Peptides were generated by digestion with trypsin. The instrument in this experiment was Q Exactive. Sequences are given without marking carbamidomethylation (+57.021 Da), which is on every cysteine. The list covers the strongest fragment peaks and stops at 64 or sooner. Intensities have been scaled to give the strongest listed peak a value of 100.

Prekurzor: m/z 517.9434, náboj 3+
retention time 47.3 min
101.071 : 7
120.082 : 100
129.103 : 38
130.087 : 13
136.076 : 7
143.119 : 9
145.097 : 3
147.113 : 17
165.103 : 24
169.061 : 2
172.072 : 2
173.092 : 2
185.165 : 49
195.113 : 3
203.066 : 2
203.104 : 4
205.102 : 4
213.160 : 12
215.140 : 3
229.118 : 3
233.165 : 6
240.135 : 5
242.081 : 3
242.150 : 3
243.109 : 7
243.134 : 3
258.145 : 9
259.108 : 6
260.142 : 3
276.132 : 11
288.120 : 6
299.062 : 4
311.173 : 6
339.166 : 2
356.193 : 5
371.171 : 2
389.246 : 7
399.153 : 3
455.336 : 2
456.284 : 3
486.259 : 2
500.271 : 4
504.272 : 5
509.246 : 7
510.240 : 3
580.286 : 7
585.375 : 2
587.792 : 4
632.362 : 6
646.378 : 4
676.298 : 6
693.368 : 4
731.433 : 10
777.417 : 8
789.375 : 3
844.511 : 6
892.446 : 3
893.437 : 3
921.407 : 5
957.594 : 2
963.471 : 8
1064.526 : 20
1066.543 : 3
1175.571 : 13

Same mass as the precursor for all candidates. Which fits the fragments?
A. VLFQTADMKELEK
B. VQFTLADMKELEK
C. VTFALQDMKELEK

VLFQTADMKELEK (A). b and y ions matched: 8 for A, 6 for B and 5 for C.

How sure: confident, 99%
Fragment assignments: 101.071 is Imm-Q; 120.082 is Imm-F; 129.103 is y1-H2O; 130.087 is y1-NH3; 145.097 is internal TA-CO; 147.113 is y1; 173.092 is internal TA; 185.165 is a2; 213.160 is b2; 215.140 is internal EL-CO; 243.134 is internal EL; 258.145 is y2-H2O; 260.142 is internal MK; 288.120 is internal TAD; 389.246 is y3; 500.271 is y4-H2O; 587.792 is y10-H2O²⁺; 646.378 is y5; 777.417 is y6; 892.446 is y7; 963.471 is y8; 1064.526 is y9; 1175.571 is y10-NH3